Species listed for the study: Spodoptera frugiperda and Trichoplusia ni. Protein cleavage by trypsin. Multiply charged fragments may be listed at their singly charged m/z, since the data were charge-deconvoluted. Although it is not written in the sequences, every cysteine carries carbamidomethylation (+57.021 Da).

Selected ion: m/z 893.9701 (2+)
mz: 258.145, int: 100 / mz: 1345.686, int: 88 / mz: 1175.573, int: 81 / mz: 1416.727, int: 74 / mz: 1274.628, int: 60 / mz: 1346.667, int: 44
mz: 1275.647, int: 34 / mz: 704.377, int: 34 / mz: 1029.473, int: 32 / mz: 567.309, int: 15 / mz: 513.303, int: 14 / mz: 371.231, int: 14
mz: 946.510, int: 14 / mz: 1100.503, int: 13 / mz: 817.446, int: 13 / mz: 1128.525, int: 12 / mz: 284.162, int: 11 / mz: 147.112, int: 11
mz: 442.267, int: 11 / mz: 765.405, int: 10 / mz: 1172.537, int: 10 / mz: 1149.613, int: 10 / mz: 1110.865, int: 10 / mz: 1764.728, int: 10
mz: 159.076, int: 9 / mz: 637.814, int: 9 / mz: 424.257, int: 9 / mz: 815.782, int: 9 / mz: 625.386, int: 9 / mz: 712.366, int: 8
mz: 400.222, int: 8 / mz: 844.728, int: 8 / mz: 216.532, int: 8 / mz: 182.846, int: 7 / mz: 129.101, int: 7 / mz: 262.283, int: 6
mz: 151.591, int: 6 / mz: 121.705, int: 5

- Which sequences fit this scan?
  TGVLAAVNDELHSYAVK [99%]

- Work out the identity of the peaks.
  y1-H2O+ 129.10 | y1+ 147.11 | b2+ 159.08 | b3+ 258.15 | b4+ 371.23 | b5-H2O+ 424.26 | b5+ 442.27 | b6+ 513.30 | y5+ 567.31 | y11++ 637.81 | y6+ 704.38 | y14++ 765.41 | y7+ 817.45 | y8+ 946.51 | y10+ 1175.57 | y11+ 1274.63 | y12+ 1345.69 | y13+ 1416.73

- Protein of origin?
  3'(2'),5'-bisphosphate nucleotidase 1 (LOC113508032, A0A7E5X0U1, Trichoplusia ni), residues 317 to 333 (not unique: other genes encoding it, 1).

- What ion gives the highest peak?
  You are looking at b3+ at m/z 258.145, which corresponds to the first 3 residues (TGV), charge 1+.

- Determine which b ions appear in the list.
  b2, b3, b4, b5 and b6.